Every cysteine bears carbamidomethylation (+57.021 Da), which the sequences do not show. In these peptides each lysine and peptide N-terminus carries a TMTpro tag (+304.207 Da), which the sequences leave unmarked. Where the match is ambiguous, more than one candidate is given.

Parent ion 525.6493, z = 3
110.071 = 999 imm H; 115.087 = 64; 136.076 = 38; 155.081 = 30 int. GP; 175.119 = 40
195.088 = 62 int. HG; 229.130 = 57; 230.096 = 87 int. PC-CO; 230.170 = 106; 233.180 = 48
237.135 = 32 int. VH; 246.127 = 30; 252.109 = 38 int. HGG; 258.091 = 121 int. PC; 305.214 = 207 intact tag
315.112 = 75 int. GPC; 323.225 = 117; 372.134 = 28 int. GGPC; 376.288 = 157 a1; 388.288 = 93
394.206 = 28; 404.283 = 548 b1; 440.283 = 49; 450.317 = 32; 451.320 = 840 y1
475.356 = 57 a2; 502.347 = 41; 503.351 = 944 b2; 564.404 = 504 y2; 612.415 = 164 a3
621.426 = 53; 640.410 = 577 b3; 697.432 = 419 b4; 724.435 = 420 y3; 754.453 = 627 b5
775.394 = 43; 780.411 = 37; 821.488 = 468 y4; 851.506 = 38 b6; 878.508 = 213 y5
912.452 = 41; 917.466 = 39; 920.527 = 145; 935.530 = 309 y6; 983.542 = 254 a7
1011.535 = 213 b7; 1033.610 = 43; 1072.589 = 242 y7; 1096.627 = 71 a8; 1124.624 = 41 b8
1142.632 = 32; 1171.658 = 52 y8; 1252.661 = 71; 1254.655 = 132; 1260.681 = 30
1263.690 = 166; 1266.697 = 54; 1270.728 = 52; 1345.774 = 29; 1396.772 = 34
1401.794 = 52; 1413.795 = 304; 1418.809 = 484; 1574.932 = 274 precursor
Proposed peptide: VVHGGPCLK
Confidence in the match: firm, 99%
Mods: only the fixed ones
Monoisotopic mass: 1573.9260 Da
Error: +0.1 ppm
Taxon: Rattus norvegicus
Observed mass: 1573.926 Da
Order taken from the database: none

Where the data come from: The origin of the sample is Rattus norvegicus. Conditions of this sample: material: hippocampus; time: young adult (8 weeks old at start); tmt mix: ethanol gavage and water gavage rats; fraction: 13. Proteins were cut into peptides with trypsin. Analysis was carried out on Q Exactive HF.